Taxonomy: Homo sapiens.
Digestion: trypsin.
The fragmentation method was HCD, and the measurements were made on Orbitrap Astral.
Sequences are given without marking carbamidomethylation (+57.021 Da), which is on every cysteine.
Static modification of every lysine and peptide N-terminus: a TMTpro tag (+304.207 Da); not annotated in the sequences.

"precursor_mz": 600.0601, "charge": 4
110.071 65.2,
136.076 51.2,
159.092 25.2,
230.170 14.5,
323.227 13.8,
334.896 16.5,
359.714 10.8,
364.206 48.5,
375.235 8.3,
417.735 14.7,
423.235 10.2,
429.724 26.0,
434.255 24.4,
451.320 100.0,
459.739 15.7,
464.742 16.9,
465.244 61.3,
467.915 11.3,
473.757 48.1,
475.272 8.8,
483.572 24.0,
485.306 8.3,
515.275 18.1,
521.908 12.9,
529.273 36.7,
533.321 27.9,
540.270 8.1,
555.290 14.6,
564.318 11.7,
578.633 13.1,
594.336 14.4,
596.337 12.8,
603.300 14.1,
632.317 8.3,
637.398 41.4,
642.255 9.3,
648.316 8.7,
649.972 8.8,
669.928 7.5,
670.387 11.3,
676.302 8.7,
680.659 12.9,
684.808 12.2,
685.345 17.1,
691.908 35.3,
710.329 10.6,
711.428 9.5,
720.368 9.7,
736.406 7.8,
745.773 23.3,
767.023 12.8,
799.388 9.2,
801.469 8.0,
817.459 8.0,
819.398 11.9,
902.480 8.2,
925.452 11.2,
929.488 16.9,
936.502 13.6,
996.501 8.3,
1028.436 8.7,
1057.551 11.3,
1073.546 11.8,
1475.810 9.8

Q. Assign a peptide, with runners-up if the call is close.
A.
1. EVHGMAQPSQNNYWK	very strong

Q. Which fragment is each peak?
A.
  110.07 imm(H)
  136.08 imm(Y)
  159.09 imm(W)
  364.21 b4++
  429.72 b5++
  434.26 b1
  451.32 y1
  465.24 b6++
  529.27 b7++
  533.32 b2
  637.40 y2
  670.39 b3
  685.35 b10++
  799.39 b12++
  929.49 b6
  1057.55 b7

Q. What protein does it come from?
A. Stromal cell-derived factor 2 (SDF2, Q99470), residues 175 to 189.

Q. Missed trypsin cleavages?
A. No missed sites.

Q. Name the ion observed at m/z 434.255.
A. The peak at m/z 434.255 comes from b1, that is, the first residue (E), charge 1+.